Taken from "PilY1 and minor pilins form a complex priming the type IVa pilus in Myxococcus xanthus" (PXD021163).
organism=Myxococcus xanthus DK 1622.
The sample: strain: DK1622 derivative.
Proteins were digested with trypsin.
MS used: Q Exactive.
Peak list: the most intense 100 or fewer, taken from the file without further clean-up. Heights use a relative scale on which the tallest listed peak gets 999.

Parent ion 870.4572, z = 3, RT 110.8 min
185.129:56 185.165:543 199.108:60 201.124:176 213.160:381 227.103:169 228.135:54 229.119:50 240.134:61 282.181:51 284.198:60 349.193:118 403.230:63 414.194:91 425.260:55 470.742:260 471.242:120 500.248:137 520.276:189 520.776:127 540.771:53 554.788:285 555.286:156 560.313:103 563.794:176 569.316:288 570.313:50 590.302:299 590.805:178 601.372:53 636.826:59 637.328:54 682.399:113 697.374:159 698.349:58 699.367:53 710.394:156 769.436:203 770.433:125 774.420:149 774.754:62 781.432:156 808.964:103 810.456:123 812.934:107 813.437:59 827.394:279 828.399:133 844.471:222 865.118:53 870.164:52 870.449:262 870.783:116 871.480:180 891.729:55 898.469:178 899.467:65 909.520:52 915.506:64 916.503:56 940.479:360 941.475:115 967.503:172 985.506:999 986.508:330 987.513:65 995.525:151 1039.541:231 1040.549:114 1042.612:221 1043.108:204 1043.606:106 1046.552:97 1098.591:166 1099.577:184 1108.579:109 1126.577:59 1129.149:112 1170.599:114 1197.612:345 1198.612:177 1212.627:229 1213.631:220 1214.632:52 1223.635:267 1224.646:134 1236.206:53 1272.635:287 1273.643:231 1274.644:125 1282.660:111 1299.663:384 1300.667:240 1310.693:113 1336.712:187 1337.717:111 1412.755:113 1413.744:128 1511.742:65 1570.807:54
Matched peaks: 425.260 y(3), 569.316 y(5), 682.399 y(6), 769.436 y(7), 898.469 y(8), 985.506 y(9), 1098.591 y(10), 1212.627 y(11), 1299.663 y(12), 1412.755 y(13), 1570.807 y(15), 500.248 b(4), 698.349 b(6), 827.394 b(7), 414.194 b(7) 2+, 940.479 b(8), 470.742 b(8) 2+, 1039.541 b(9), 520.276 b(9) 2+, 1126.577 b(10), 563.794 b(10) 2+, 1197.612 b(11), 1310.693 b(12), 699.367 b(13) 2+, 812.934 b(15) 2+, 967.503 y(9)-H2O, 1282.660 y(12)-NH3, 1046.552 y(20)-H2O 2+, 1108.579 b(10)-H2O, 554.788 b(10)-H2O 2+, 590.302 b(11)-H2O 2+, 185.129 int AL, 185.165 int LV-CO, 199.108 int PT, 201.124 int LS, 213.160 int LV, 228.135 int NI, 471.242 b(8) 2+ 13C, 520.776 b(9) 2+ 13C, 555.286 b(10)-H2O 2+ 13C, 590.805 b(11)-H2O 2+ 13C, 770.433 y(7) 13C, 813.437 b(15) 2+ 13C, 828.399 b(7) 13C, 899.467 y(8) 13C, 941.475 b(8) 13C, 986.508 y(9) 13C, 987.513 y(9) 13C2, 1040.549 b(9) 13C, 1198.612 b(11) 13C, 1213.631 y(11) 13C, 1214.632 y(11) 13C2, 1300.667 y(12) 13C
Candidate sequences:
* ERDVPTELVSALSNISESLGSHIR - fairly confident
Theoretical neutral mass: 2608.3457 Da
Mass error: +1.6 ppm
Intensity explained: 64%
Protein: Membrane protein (MXAN_6594, Q1CY09)
Organism: Myxococcus xanthus
Measured neutral mass: 2608.350 Da
Order not shown by the fragments: E1-V4, P5-T6, G20-S21, H22-R24
Probably co-isolated: NTRPAAVAVDLDLPEMAGWVVLDR, 3+, precursor 870.12. Ions: 403.230 y(3), 710.394 b(7), 781.432 b(8), 844.471 y(7), 915.506 y(8), 995.525 b(10), 1223.635 b(12), 1272.635 y(11)